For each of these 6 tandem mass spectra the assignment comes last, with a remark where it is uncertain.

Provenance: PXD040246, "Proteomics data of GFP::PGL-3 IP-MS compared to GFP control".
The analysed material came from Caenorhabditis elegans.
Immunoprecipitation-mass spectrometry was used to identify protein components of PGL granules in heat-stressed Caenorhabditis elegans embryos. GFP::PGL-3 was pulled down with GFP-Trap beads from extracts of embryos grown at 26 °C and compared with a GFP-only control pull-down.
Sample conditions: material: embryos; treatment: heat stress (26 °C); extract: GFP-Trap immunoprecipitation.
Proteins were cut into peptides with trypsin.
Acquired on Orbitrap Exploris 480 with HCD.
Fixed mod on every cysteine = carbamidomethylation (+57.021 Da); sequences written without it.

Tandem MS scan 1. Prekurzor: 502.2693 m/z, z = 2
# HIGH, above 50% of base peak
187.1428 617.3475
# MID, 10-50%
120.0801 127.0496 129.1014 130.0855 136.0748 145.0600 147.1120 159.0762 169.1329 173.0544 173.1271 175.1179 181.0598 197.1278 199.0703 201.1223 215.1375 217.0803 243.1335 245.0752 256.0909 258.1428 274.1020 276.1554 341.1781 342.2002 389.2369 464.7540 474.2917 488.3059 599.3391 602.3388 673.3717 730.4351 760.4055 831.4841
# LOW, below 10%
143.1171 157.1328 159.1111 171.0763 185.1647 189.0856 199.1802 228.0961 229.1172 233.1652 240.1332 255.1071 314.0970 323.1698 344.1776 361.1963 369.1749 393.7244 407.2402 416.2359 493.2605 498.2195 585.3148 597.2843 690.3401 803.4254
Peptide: GDTIEVLEK
Est. probability: 99%
Mods: none | Error: +0.7 ppm | Source protein: Intersectin-1 (itsn-1, A0A0K3AS36)
Interpreted peaks: 129.1014 (y1-H2O), 130.0855 (y1-NH3), 145.0600 (a2), 147.1120 (y1), 173.0544 (b2), 187.1428 (internal-TI-CO), 189.0856 (internal-DT-CO), 197.1278 (internal-TI-H2O), 199.0703 (internal-DT-H2O), 201.1223 (internal-EV-CO), 215.1375 (internal-TI), 217.0803 (internal-DT), 229.1172 (internal-EV), 243.1335 (internal-IE), 256.0909 (b3-H2O), 258.1428 (y2-H2O), 274.1020 (b3), 276.1554 (y2), 342.2002 (internal-IEV), 344.1776 (internal-TIE), 369.1749 (b4-H2O), 389.2369 (y3), 407.2402 (y7-H2O(2+)), 464.7540 (y8-H2O(2+)), 488.3059 (y4), 493.2605 (precursor-H2O(2+)), 498.2195 (b5-H2O), 597.2843 (b6-H2O), 599.3391 (y5-H2O), 617.3475 (y5), 730.4351 (y6), 831.4841 (y7)

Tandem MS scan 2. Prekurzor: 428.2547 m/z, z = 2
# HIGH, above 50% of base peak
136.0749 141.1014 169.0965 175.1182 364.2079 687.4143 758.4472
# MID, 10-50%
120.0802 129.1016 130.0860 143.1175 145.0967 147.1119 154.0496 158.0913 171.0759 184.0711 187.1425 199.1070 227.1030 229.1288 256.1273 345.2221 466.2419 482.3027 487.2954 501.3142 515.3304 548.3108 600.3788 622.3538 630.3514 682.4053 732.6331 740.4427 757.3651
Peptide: unassigned

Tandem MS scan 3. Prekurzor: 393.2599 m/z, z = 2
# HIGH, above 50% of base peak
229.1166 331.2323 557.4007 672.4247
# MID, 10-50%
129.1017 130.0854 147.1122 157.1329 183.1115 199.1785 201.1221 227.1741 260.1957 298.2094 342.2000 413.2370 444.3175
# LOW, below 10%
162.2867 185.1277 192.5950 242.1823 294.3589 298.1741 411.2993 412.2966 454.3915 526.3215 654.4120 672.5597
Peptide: LDLIALK
Est. probability: 98%
Mods: none | Error: -0.8 ppm | Source protein: Monoglyceride lipase faah-4 (faah-4, Q9U217)
Interpreted peaks: 129.1017 (y1-H2O), 130.0854 (y1-NH3), 147.1122 (y1), 157.1329 (internal-IA-CO), 185.1277 (internal-IA), 199.1785 (internal-LI-CO), 201.1221 (a2), 227.1741 (internal-LI), 229.1166 (b2), 260.1957 (y2), 298.2094 (internal-LIA), 331.2323 (y3), 342.2000 (b3), 413.2370 (internal-DLIA), 444.3175 (y4), 526.3215 (b5), 557.4007 (y5), 654.4120 (y6-H2O), 672.4247 (y6)

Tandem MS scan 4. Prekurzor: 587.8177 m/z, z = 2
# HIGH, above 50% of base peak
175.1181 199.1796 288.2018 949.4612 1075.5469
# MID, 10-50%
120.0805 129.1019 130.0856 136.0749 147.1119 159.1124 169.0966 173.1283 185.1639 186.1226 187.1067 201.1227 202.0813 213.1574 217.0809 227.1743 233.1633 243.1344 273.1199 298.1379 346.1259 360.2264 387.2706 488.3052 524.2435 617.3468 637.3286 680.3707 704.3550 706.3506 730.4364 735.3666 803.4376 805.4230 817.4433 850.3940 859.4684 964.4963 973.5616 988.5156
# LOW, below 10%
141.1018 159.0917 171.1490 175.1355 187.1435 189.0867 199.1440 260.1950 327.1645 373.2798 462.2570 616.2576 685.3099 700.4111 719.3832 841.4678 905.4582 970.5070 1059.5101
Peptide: no peptide assigned

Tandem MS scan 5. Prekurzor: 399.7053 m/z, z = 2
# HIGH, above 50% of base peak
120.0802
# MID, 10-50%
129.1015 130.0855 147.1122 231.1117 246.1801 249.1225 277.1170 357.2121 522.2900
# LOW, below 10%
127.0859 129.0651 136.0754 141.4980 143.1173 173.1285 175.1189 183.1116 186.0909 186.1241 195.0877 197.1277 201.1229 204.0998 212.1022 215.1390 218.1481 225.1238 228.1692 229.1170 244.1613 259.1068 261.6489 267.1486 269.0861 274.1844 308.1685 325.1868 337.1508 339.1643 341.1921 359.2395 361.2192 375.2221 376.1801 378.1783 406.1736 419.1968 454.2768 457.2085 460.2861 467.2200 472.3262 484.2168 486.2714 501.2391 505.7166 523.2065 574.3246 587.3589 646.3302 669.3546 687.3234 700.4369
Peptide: no reliable match

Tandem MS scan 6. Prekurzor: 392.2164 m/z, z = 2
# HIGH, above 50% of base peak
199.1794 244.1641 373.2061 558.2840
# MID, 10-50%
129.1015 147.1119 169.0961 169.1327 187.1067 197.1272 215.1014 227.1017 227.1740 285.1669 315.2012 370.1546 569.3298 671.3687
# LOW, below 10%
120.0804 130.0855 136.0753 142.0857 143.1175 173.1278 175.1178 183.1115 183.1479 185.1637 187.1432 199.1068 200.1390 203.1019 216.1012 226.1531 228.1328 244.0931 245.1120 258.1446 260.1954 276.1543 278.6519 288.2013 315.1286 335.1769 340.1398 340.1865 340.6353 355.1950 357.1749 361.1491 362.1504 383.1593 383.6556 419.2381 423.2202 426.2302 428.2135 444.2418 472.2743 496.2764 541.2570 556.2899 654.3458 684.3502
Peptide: unknown